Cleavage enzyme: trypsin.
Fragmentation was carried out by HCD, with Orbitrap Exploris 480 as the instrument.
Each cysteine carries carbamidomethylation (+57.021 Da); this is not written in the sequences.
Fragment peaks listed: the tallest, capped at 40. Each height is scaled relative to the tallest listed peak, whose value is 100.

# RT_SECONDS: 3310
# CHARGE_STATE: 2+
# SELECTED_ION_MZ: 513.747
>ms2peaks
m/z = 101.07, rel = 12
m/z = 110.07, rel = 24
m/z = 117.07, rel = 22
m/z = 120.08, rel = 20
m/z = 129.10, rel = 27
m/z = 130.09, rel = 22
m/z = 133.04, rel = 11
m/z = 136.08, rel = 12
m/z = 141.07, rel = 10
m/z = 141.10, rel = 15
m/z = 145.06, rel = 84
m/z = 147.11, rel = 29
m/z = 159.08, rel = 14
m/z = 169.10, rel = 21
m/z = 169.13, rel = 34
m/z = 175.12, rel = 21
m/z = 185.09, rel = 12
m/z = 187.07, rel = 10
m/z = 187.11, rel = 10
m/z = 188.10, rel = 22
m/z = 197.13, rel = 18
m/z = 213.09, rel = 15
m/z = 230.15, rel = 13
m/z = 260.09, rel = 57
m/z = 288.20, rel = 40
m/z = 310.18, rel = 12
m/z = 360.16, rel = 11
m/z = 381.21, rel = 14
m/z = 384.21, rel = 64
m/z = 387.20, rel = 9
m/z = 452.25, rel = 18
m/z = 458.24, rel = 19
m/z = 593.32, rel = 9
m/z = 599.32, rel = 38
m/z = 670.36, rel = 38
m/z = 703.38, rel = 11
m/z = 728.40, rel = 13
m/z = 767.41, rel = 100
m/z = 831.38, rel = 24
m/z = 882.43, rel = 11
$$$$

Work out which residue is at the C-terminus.
Lysine [K].

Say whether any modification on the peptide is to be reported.
No, none to report.

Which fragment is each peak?
| m/z | ion |
|---|---|
| 147.11 | y1 +K |
| 310.18 | y2 +Y |
| 381.21 | y3 +A |
| 452.25 | y4 +A |
| 599.32 | y5 +F |
| 670.36 | y6 +A |
| 767.41 | y7 +P |
| 384.21 | y7 2+ |
| 882.43 | y8 +D |
| 145.06 | b2 +SG |
| 260.09 | b3 +D |
| 129.10 | y1-H2O |
| 130.09 | y1-NH3 |
| 117.07 | a2 |
| 141.10 | int(PA-CO) |
| 169.10 | int(PA) |
| 185.09 | int(DP-CO) |
| 213.09 | int(DP) |
| 387.20 | int(PAFA) |
| 458.24 | int(PAFAA) |
| 120.08 | immonium F |
| 136.08 | immonium Y |

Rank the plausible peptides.
SGDPAFAAYK
Confidence in the match: high

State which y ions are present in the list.
y1, y2, y3, y4, y5, y6, y7 and y8.

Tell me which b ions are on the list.
b2 and b3.

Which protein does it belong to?
Conserved hypothetical exported protein (RL2609, Q1MG26, Rhizobium johnstonii), residues 53 to 62 (not unique: other genes encoding it, 16).